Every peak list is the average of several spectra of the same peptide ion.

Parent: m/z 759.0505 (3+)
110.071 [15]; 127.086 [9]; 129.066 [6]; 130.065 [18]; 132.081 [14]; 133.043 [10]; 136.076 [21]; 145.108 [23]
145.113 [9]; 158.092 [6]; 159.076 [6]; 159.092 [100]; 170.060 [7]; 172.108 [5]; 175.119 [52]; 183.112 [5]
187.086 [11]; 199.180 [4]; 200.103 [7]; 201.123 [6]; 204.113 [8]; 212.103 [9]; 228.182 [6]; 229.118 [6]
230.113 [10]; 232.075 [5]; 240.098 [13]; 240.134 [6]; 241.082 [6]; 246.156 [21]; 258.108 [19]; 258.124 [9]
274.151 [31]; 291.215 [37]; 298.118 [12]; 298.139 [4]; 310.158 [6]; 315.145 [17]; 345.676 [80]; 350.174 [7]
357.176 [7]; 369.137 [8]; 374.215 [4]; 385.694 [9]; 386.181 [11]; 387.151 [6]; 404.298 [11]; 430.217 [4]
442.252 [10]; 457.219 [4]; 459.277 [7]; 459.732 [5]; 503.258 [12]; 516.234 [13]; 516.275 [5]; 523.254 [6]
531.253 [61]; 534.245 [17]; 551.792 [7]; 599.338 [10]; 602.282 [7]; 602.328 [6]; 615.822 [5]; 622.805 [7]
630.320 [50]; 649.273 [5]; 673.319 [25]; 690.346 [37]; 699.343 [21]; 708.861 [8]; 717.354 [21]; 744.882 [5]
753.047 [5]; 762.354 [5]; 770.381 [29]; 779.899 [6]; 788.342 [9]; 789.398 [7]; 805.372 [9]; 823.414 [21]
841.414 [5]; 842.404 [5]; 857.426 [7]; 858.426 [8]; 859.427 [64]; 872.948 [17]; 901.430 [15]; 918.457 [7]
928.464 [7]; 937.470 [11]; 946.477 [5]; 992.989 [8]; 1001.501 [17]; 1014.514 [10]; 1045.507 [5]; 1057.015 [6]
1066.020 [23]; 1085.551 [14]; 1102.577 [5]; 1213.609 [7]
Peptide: (itraq4)-EQEVSAAWQALLDAC(cam)AGRR
Certainty: very strong, 99%
Modifications: an iTRAQ 4-plex tag on the N-terminus and carbamidomethylation on C15 | Chemical formula: C93[13C]3H155N30[15N]O31S | Order taken from the database: A16-R18
Interpreted peaks: int. AG at 129.066; immonium C(cam) at 133.043; cleaved tag at 145.108; y1-NH3 at 158.092; int. SA at 159.076; immonium W at 159.092; int. QA-CO at 172.108; y1 at 175.119; int. QA at 200.103; int. EV-CO at 201.123; int. SAA-H2O at 212.103; int. EV at 229.118; int. SAA at 230.113; int. AC(cam) at 232.075; int. QE-H2O at 240.098; a1 at 246.156; int. QE at 258.108; int. AW at 258.124; b1 at 274.151; y5++ at 310.158; int. WQ at 315.145; y6++ at 345.676; int. QEV at 357.176; a2 at 374.215; int. AWQ at 386.181; y4-NH3 at 442.252; int. AAWQ at 457.219; y4 at 459.277; y8++ at 459.732; a3 at 503.258; y9++ at 516.275; b3 at 531.253; y10++ at 551.792; y5-NH3 at 602.282; a4 at 602.328; y11++ at 615.822; b4 at 630.320; y6-NH3 at 673.319; y6 at 690.346; b5-H2O at 699.343; y12++ at 708.861; b5 at 717.354; precursor-H2O+++ at 753.047; b6-H2O at 770.381; y14++ at 779.899; y7-NH3 at 788.342; y7 at 805.372; y15++ at 823.414; b7-H2O at 841.414; b7-NH3 at 842.404; b7 at 859.427; y16++ at 872.948; y8-NH3 at 901.430; y8 at 918.457; y17-H2O++ at 928.464; y17++ at 937.470; y18-NH3++ at 992.989; y18++ at 1001.501; y9-NH3 at 1014.514; b8 at 1045.507; y10-NH3 at 1085.551; y10 at 1102.577; y11-NH3 at 1213.609

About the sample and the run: The biological source of the sample is Plasmodium falciparum. These are HCD spectra.